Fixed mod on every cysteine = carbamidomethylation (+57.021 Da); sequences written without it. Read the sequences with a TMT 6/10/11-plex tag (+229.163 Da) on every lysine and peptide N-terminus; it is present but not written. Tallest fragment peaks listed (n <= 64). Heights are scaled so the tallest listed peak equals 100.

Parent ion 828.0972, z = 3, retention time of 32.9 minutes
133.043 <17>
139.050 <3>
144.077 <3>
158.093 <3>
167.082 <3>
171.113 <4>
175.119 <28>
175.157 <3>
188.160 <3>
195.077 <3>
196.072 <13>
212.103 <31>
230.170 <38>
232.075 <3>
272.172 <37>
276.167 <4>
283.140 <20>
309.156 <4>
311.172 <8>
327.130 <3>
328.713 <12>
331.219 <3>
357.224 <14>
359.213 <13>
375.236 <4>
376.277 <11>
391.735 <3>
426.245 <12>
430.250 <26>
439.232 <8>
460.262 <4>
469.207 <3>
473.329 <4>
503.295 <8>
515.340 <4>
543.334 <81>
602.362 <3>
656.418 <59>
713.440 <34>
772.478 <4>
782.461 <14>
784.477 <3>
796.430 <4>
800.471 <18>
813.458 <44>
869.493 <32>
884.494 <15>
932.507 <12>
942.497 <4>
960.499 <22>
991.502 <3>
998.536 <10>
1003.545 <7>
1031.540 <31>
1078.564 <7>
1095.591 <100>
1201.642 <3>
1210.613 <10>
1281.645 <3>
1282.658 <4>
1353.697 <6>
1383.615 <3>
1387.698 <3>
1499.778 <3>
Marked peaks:
m/z 175.119: y1 +R
m/z 276.167: y2 +T
m/z 375.236: y3 +V
m/z 503.295: y4 +Q
m/z 602.362: y5 +V
m/z 813.458: y7 +PN
m/z 884.494: y8 +A
m/z 998.536: y9 +N
m/z 1095.591: y10 +P
m/z 1210.613: y11 +D
m/z 1281.645: y12 +A
m/z 359.213: b1 +E
m/z 430.250: b2 +A
m/z 543.334: b3 +L
m/z 656.418: b4 +L
m/z 713.440: b5 +G
m/z 800.471: b6 +S
m/z 960.499: b7 +C
m/z 1031.540: b8 +A
m/z 1201.642: b10 +VA
m/z 1387.698: b12 +AD
m/z 158.093: y1-NH3
m/z 357.224: y3-H2O
m/z 796.430: y7-NH3
m/z 1078.564: y10-NH3
m/z 782.461: b6-H2O
m/z 942.497: b7-H2O
m/z 331.219: a1
m/z 515.340: a3
m/z 772.478: a6
m/z 932.507: a7
m/z 1003.545: a8
m/z 171.113: internal LG
m/z 212.103: internal PN
m/z 232.075: internal CA
m/z 283.140: internal PNA
m/z 311.172: internal PNV
m/z 327.130: internal DPN
m/z 439.232: internal PNVQ
m/z 133.043: Imm-C(cam)
m/z 230.170: tag ion
m/z 1282.658: y12 iso1
Hits: {"EALLGSCAVAADPNAPNVQVTR": "very strong, 99%"}
Modified residues: only the fixed ones
Theoretical neutral mass: 2481.2849 Da

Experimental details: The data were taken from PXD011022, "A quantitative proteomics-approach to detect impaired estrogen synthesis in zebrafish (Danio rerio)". The sample under study is from Danio rerio. Protease for the digest: trypsin. Instrument: Q Exactive.